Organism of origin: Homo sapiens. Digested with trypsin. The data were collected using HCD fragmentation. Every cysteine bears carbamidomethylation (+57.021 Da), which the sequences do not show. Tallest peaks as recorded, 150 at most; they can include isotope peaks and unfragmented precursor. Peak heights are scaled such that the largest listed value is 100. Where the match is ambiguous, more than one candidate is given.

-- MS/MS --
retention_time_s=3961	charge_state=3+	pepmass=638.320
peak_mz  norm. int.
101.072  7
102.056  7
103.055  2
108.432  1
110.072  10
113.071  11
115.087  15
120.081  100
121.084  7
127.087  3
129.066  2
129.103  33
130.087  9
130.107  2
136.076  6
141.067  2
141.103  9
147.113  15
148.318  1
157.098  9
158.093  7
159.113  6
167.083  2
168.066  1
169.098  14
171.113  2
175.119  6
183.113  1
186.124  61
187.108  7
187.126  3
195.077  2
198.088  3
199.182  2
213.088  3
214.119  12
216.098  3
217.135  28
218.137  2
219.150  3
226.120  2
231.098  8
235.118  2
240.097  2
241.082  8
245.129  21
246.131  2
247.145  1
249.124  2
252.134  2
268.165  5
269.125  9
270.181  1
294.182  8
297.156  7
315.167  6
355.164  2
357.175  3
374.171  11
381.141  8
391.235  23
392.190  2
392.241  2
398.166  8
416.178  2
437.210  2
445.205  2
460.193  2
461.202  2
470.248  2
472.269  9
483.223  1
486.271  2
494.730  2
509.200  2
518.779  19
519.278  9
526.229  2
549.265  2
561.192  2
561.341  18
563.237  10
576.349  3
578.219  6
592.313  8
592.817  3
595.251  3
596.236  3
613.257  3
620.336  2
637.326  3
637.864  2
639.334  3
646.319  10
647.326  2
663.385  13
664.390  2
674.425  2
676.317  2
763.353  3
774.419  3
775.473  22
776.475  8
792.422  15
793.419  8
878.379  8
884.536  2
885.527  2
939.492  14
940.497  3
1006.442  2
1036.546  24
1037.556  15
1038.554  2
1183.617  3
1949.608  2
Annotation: {"147.113": "y1+", "294.182": "y2+", "391.235": "y3+", "576.349": "y5+", "663.385": "y6+", "792.422": "y7+", "939.492": "y8+", "470.248": "y8++", "1036.546": "y9+", "518.779": "y9++", "1183.617": "y10+", "592.313": "y10++", "416.178": "b3+", "129.103": "y1-H2O+", "130.087": "y1-NH3+", "774.419": "y7-H2O+", "241.082": "b2-H2O+", "398.166": "b3-H2O+", "526.229": "b4-H2O+", "613.257": "b5-H2O+", "102.056": "a1+", "231.098": "a2+", "297.156": "int QSV-H2O", "315.167": "int QSV", "374.171": "int PFE", "461.202": "int PFES", "646.319": "int PFESGK", "101.072": "imm(Q)", "120.081": "imm(F)", "121.084": "imm(F) 13C", "130.107": "y1-H2O+ 13C", "392.241": "y3+ 13C", "519.278": "y9++ 13C", "592.817": "y10++ 13C", "647.326": "int PFESGK 13C", "664.390": "y6+ 13C", "793.419": "y7+ 13C", "940.497": "y8+ 13C", "1037.556": "y9+ 13C", "1038.554": "y9+ 13C2"}
Sequence: EER[Deamidated]QSVFPFESGKPFK
Certainty: 60%
Next best: EERQ[Deamidated]SVFPFESGKPFK - 40%
Localization is not certain.
Organism: Homo sapiens